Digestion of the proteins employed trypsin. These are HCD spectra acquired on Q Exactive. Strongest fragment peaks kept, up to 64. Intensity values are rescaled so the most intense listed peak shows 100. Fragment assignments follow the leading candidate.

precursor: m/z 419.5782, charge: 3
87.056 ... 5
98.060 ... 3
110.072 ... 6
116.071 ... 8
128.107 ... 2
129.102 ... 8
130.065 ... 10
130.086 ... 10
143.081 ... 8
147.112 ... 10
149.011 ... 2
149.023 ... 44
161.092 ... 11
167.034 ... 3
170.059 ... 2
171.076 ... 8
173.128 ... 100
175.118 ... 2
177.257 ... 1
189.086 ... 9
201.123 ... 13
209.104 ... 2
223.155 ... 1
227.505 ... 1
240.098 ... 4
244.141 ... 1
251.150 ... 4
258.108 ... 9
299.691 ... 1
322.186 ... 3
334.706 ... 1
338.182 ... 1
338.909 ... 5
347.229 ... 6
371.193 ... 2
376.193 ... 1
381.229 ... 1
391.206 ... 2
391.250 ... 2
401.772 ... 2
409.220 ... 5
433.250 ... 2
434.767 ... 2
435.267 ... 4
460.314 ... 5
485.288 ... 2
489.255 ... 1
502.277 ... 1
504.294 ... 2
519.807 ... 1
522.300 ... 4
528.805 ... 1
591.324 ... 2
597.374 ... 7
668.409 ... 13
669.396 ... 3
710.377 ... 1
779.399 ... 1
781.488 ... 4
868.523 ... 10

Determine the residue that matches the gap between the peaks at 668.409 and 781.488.
Gap of 113.079 observed, consistent with residue mass 113.084 for leucine or isoleucine (L/I).

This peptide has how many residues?
12 residues in total.

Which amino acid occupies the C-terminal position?
Lysine (K)

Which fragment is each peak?
mz,ion
147.112,y1
347.229,y3
460.314,y4
597.374,y5
668.409,y6
334.706,y6(2+)
781.488,y7
391.250,y7(2+)
868.523,y8
434.767,y8(2+)
485.288,y9(2+)
528.805,y10(2+)
201.123,b2
129.102,y1-H2O
130.086,y1-NH3
519.807,y10-H2O(2+)
371.193,b4-H2O
779.399,b8-H2O
173.128,a2
161.092,ST-CO internal
171.076,ST-H2O internal
189.086,ST internal
209.104,AH internal
223.155,HL-CO internal
251.150,HL internal
322.186,LAH internal
338.182,HLS internal
409.220,SLAH internal
435.267,LAHL internal
110.072,imm. H

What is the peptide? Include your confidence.
SLSTSLAHLSIK - 99%

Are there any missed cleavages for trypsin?
No, none.

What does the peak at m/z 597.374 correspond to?
The m/z 597.374 peak is y5, meaning the last 5 residues (HLSIK), charge 1+.